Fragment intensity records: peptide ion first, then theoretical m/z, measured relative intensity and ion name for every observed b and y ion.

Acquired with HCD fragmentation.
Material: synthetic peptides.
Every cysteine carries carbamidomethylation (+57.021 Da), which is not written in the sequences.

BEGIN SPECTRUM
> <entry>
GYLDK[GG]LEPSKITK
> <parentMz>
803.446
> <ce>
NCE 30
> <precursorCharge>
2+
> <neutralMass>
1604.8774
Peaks
147.113|18 "y1"
221.092|28 "b2"
248.160|33 "y2"
334.176|15 "b3"
361.245|9 "y3"
401.737|7 "y7(2+)"
449.203|8 "b4"
579.348|25 "y9(2+)"
636.862|42 "y10(2+)"
673.424|100 "y6"
691.341|23 "b5"
693.404|52 "y11(2+)"
774.935|15 "y12(2+)"
802.467|45 "y7"
804.425|27 "b6"
915.551|51 "y8"
933.468|34 "b7"
1157.689|19 "y9"
1272.716|31 "y10"
1358.731|17 "b11"
END SPECTRUM

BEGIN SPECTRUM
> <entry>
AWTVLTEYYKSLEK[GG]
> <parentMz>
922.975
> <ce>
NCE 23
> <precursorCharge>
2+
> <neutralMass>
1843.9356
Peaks
258.124|22 "b2"
261.156|80 "y1"
359.171|31 "b3"
390.198|42 "y2"
458.240|24 "b4"
503.282|13 "y3"
571.324|15 "b5"
590.314|30 "y4"
694.359|15 "y10(2+)"
718.409|28 "y5"
743.893|14 "y11(2+)"
794.417|35 "y12(2+)"
801.414|17 "b7"
881.473|50 "y6"
1044.536|50 "y7"
1127.541|11 "b9"
1173.579|48 "y8"
1274.626|100 "y9"
1387.710|57 "y10"
1455.752|22 "b12"
1486.779|20 "y11"
1584.794|39 "b13"
END SPECTRUM

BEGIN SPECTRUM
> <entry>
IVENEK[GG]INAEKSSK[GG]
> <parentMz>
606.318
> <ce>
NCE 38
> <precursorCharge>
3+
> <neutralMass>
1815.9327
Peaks
213.160|91 "b2"
261.156|58 "y1"
342.202|8 "b3"
348.188|38 "y2"
435.220|32 "y3"
456.245|7 "b4"
563.315|62 "y4"
585.288|12 "b5"
616.833|5 "y9(2+)"
681.355|14 "y10(2+)"
692.357|43 "y5"
738.376|10 "y11(2+)"
763.394|74 "y6"
827.426|14 "b6"
877.437|100 "y7"
990.521|53 "y8"
1232.659|11 "y9"
1361.702|6 "y10"
END SPECTRUM

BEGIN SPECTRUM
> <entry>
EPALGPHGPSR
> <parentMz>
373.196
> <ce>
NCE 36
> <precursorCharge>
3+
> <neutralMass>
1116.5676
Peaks
175.119|32 "y1"
227.103|5 "b2"
277.146|53 "y5(2+)"
325.672|14 "y6(2+)"
354.183|25 "y7(2+)"
359.204|18 "y3"
410.725|8 "y8(2+)"
411.224|3 "b4"
416.225|100 "y4"
446.243|6 "y9(2+)"
553.284|45 "y5"
650.337|9 "y6"
707.358|18 "y7"
END SPECTRUM

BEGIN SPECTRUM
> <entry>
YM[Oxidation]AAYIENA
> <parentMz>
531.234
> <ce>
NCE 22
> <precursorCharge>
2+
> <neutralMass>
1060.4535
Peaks
204.098|66 "y2"
311.106|8 "b2"
333.140|14 "y3"
382.143|10 "b3"
446.225|5 "y4"
453.180|25 "b4"
616.244|88 "b5"
729.328|100 "b6"
858.370|63 "b7"
972.413|7 "b8"
END SPECTRUM

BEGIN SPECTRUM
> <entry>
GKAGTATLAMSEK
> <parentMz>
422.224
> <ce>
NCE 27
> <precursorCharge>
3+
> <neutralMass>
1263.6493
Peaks
147.113|16 "y1"
186.124|9 "b2"
247.618|2 "y4(2+)"
257.161|2 "b3"
276.155|8 "y2"
283.136|6 "y5(2+)"
339.678|4 "y6(2+)"
363.187|35 "y3"
390.202|1 "y7(2+)"
415.230|4 "b5"
486.267|15 "b6"
494.228|48 "y4"
540.274|3 "y11(2+)"
565.265|100 "y5"
587.315|29 "b7"
678.349|32 "y6"
700.399|11 "b8"
771.436|2 "b9"
779.397|8 "y7"
END SPECTRUM

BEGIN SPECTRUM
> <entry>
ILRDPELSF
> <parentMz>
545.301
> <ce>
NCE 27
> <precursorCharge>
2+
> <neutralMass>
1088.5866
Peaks
166.086|60 "y1"
227.175|3 "b2"
253.118|100 "y2"
362.703|11 "b6(2+)"
366.202|5 "y3"
383.277|4 "b3"
419.245|13 "b7(2+)"
462.761|23 "b8(2+)"
498.303|9 "b4"
592.298|1 "y5"
595.356|1 "b5"
724.399|56 "b6"
837.483|80 "b7"
863.426|8 "y7"
924.515|31 "b8"
976.510|3 "y8"
END SPECTRUM

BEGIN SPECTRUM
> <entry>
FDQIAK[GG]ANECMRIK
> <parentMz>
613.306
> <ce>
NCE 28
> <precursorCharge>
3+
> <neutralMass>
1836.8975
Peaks
147.113|8 "y1"
260.197|4 "y2"
263.103|26 "b2"
391.161|31 "b3"
416.298|3 "y3"
418.710|3 "y6(2+)"
475.731|3 "y7(2+)"
504.245|5 "b4"
511.250|12 "y8(2+)"
547.338|3 "y4"
575.282|7 "b5"
632.318|28 "y9(2+)"
667.837|100 "y10(2+)"
707.369|10 "y5"
724.379|68 "y11(2+)"
788.408|48 "y12(2+)"
817.420|3 "b6"
836.412|7 "y6"
845.922|56 "y13(2+)"
950.455|12 "y7"
1021.492|21 "y8"
1263.630|4 "y9"
1334.667|3 "y10"
END SPECTRUM

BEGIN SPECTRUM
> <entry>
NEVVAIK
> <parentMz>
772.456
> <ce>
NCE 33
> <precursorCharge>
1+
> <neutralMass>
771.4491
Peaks
147.113|11 "y1"
244.093|64 "b2"
260.197|15 "y2"
331.234|34 "y3"
343.161|100 "b3"
430.302|26 "y4"
442.230|52 "b4"
513.267|58 "b5"
529.371|15 "y5"
626.351|5 "b6"
END SPECTRUM

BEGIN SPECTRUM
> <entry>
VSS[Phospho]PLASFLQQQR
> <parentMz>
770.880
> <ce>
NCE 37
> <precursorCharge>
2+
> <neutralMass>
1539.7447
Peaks
175.119|36 "y1"
303.178|13 "y2"
431.236|11 "y3"
559.295|24 "y4"
594.330|6 "y10(2+)"
672.379|28 "y5"
819.447|31 "y6"
906.479|100 "y7"
977.516|88 "y8"
1090.600|29 "y9"
1187.653|28 "y10"
END SPECTRUM

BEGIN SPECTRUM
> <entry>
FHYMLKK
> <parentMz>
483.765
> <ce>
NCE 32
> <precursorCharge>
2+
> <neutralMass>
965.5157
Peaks
147.113|35 "y1"
275.208|19 "y2"
285.135|100 "b2"
388.292|11 "y3"
410.231|70 "y6(2+)"
448.198|44 "b3"
519.332|14 "y4"
579.238|16 "b4"
682.396|67 "y5"
692.323|12 "b5"
819.455|7 "y6"
END SPECTRUM

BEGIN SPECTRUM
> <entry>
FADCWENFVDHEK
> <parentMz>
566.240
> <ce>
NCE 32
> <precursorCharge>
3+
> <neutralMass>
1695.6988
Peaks
147.113|19 "y1"
219.113|58 "b2"
276.155|17 "y2"
334.140|21 "b3"
387.693|4 "y6(2+)"
413.214|74 "y3"
494.170|14 "b4"
528.241|100 "y4"
602.275|22 "y9(2+)"
627.310|86 "y5"
680.250|18 "b5"
682.290|37 "y10(2+)"
739.804|39 "y11(2+)"
774.378|79 "y6"
775.322|34 "y12(2+)"
809.292|14 "b6"
888.421|93 "y7"
923.335|11 "b7"
1017.464|57 "y8"
1203.543|51 "y9"
END SPECTRUM

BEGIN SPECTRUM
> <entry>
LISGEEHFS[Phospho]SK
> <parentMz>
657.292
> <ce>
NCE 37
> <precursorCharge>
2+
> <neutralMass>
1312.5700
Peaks
147.113|32 "y1"
227.175|100 "b2"
234.145|25 "y2"
314.207|18 "b3"
401.143|9 "y3"
685.271|14 "y5"
766.373|11 "b7"
1087.409|40 "y9"
END SPECTRUM